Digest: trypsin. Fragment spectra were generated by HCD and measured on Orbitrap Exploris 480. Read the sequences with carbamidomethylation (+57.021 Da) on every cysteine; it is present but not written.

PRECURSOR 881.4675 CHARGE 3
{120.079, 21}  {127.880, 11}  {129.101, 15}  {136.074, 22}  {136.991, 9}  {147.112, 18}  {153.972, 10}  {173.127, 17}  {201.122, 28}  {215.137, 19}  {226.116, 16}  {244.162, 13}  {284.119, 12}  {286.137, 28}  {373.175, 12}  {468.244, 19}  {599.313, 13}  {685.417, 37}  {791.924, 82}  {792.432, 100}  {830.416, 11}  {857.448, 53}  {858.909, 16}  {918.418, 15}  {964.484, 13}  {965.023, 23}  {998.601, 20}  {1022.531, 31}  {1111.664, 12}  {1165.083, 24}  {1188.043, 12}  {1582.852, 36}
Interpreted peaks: 129.101 y(1)-H2O | 147.112 y(1) | 173.127 a(2) | 201.122 b(2) | 215.137 internal TL | 226.116 internal PQ | 286.137 internal LGD | 468.244 b(5)-H2O | 685.417 y(7) | 791.924 y(15)++ | 792.432 y(15)++ isotope | 857.448 y(16)++ | 998.601 y(10) | 1111.664 y(11) | 1582.852 y(15)
Hits:
1. LSLGDLDTLMPQDMINAKPISAAVK selected as M+1 | tentative
Observed mass: 2641.381 Da (M+1 peak)